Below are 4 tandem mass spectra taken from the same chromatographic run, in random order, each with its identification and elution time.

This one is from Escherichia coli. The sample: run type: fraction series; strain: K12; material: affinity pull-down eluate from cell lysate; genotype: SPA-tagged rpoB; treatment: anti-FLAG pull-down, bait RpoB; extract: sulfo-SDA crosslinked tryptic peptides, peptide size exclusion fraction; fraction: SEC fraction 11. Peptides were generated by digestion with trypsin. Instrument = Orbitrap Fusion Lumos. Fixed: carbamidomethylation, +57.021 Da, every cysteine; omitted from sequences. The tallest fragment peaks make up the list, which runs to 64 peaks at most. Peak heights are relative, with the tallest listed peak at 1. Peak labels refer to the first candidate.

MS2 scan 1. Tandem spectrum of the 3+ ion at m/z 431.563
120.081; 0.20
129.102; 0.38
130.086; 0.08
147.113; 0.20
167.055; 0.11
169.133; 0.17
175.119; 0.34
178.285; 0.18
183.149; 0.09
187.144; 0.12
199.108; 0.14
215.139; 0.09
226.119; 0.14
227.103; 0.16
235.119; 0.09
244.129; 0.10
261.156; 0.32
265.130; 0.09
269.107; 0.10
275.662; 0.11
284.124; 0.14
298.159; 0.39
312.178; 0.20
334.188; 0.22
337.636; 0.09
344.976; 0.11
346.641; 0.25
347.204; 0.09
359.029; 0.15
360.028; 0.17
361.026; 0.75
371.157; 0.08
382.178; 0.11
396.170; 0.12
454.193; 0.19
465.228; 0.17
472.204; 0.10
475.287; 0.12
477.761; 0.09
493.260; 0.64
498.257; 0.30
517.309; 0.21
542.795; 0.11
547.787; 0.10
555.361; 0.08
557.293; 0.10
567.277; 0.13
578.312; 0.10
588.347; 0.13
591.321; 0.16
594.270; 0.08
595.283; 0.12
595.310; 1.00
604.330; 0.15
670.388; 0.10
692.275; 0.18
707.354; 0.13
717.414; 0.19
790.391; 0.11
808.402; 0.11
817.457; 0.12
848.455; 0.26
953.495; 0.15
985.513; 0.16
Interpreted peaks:
175.12 y1 +R
312.18 y2 +H
498.26 y3 +W
595.31 y4 +P
298.16 y4^2
953.50 y8
567.28 b6-18
183.15 a2
284.12 int PEG
371.16 int PEGS
472.20 int PEGST
Assignment: LPEGSTLPWHR (99%)
RT: 48.0 min

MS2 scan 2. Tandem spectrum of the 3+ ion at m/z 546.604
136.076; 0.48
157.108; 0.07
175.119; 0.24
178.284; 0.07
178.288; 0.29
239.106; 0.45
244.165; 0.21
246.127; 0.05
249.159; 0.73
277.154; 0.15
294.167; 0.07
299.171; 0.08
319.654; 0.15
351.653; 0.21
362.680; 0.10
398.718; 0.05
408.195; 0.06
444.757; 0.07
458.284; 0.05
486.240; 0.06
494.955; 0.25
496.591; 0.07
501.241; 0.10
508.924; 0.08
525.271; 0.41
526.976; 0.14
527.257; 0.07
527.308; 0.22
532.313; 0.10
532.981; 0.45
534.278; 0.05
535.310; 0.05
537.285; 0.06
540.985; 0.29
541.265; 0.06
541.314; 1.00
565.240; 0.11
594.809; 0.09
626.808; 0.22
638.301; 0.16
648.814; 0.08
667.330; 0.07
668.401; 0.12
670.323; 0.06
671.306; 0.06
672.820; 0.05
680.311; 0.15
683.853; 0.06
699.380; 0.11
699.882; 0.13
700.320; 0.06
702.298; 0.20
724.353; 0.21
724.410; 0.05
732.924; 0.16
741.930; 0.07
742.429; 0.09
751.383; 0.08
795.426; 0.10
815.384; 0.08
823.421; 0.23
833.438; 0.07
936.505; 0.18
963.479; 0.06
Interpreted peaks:
175.12 y1 +R
565.24 y4 +NM[Oxidation]E
702.30 y5 +H
351.65 y5^2
815.38 y6 +L
408.20 y6^2
486.24 y8^2 +GV
672.82 y11^2 +PFE
294.17 b2 +RH
667.33 b5 +PFE
724.35 b6 +G
362.68 b6^2
823.42 b7 +V
936.51 b8 +L
537.29 b9^2 +H
157.11 y1-18
501.24 y4-64
638.30 y5-64
319.65 y5-64^2
751.38 y6-64
795.43 a7
525.27 parent-64^3
Assignment: RHPFEGVLHNM[Oxidation]ER (99%)
RT: 27.1 min

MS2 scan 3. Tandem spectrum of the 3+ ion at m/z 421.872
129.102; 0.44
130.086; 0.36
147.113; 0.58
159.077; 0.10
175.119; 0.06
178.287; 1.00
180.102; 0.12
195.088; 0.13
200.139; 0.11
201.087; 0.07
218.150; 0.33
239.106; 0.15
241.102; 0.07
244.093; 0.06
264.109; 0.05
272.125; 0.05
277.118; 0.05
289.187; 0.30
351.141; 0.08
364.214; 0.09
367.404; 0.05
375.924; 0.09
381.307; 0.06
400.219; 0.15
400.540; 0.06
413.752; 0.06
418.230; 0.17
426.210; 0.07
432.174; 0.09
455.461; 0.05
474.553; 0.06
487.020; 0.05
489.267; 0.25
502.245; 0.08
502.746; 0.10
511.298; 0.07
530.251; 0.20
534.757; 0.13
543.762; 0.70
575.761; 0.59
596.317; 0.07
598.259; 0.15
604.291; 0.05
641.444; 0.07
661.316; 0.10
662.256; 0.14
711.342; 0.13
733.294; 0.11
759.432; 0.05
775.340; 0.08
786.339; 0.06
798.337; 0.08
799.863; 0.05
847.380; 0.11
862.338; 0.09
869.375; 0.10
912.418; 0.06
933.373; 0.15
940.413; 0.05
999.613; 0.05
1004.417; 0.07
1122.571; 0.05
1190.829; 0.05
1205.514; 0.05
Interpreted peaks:
147.11 y1 +K
218.15 y2 +A
289.19 y3 +A
418.23 y4 +E
489.27 y5 +A
604.29 y6 +D
661.32 y7 +G
847.38 y9 +GE
502.25 y10^2 +R
575.76 y11^2 +M[Oxidation]
775.34 b7
129.10 y1-18
130.09 y1-17
200.14 y2-18
400.22 y4-18
543.76 y11-64^2
596.32 b6-64
711.34 b7-64
400.54 parent-64^3
244.09 int GEG
272.13 int AEA
502.75 y10^2 iso1
Assignment: IM[Oxidation]RGEGDAEAAK (99%)
RT: 16.1 min

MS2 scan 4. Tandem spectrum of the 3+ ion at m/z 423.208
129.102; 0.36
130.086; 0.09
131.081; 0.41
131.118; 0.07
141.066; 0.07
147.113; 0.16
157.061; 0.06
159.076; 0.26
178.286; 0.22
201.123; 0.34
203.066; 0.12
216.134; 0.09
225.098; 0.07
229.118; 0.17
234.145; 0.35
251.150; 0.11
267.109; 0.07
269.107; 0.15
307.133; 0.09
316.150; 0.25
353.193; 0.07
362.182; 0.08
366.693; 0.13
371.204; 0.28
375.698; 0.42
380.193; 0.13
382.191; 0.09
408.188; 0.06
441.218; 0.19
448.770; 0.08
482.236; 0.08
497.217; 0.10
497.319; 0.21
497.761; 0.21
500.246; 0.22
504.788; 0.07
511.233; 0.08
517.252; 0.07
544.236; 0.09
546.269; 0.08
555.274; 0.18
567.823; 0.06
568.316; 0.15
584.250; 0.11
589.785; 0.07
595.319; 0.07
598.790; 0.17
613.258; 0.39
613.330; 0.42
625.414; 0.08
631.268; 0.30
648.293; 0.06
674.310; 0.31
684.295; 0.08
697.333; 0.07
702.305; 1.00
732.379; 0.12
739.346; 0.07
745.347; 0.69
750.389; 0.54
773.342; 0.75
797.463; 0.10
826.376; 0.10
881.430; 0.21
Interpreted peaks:
147.11 y1 +K
234.15 y2 +S
371.20 y3 +H
500.25 y4 +E
613.33 y5 +L
750.39 y6 +H
375.70 y6^2
881.43 y7 +M
441.22 y7^2
497.76 y8^2 +L
555.27 y9^2 +D
598.79 y10^2 +S
159.08 b2 +AS
129.10 y1-18
130.09 y1-17
216.13 y2-18
353.19 y3-18
482.24 y4-18
595.32 y5-18
732.38 y6-18
366.69 y6-18^2
546.27 y9-18^2
589.79 y10-18^2
141.07 b2-18
131.08 a2
316.15 int SDL
362.18 int HLE-18
380.19 int HLE
382.19 int LMH
497.22 int DLMH
511.23 int MHLE
517.25 int HLEH
Assignment: ASDLMHLEHSK (99%)
RT: 27.9 min